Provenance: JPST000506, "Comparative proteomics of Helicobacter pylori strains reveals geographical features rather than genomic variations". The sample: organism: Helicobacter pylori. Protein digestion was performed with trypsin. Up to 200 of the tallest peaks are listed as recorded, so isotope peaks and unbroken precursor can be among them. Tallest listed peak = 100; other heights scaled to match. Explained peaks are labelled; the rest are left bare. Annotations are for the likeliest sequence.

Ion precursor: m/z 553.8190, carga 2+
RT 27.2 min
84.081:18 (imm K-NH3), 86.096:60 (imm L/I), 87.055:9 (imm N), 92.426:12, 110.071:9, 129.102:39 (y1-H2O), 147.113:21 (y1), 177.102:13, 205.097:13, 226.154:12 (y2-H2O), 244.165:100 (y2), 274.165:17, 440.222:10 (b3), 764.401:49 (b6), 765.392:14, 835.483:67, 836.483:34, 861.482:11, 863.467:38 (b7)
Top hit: (cam)-RPEPLNVPK 40% / RPE(cam)PLNVPK 25% / none of these 35%
Localization is not certain.
Precursor neutral mass: 1105.623 Da